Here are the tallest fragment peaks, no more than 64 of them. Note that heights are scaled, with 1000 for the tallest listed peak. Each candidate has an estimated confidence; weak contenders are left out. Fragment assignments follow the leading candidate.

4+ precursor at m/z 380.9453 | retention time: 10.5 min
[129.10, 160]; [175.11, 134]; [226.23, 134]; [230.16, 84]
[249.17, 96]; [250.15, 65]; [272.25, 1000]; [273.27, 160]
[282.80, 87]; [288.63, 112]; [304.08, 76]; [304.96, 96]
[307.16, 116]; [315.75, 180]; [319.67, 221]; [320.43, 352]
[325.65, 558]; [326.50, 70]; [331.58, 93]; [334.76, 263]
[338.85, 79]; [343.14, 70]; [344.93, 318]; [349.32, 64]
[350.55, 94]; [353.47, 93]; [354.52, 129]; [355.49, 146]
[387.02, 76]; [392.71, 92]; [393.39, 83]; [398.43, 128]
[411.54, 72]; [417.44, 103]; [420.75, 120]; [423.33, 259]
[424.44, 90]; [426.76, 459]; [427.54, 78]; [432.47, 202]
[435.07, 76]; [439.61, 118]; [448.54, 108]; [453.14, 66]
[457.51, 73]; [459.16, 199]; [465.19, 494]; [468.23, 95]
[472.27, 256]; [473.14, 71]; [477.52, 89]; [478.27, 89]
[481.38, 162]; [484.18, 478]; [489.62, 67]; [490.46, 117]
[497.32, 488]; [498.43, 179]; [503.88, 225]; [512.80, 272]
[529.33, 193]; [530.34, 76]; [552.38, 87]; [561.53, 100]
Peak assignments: 175.11 [y1], 272.25 [y2], 343.14 [b3], 398.43 [b6^2+], 472.27 [b4], 473.14 [b4 isotope], 484.18 [y11^3+], 497.32 [y4], 498.43 [y4 isotope], 512.80 [b8^2+], 561.53 [b9^2+]
Top hit: ADREEH[+57.0215]TQPKPR
Conf.: very low, 25%
Other contenders: ADREE[+57.0215]HTQPKPR [very low, 20%]; ADRE[+57.0215]EHTQPKPR [very low, 15%]; [+57.0215]-ADREEHTQPKPR [very low, 10%]
Neutral mass: 1519.752 Da

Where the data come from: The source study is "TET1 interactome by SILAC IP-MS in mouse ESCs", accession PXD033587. Taxon: Mus musculus. Sample details: material: embryonic stem cells; silac mix: empty vector IP (light) vs Tet1 FLAG IP (heavy). Proteins were subjected to digestion with trypsin. The instrument was LTQ Orbitrap Velos, and the fragmentation method was CID. Fragment m/z values are accurate only to about 0.5.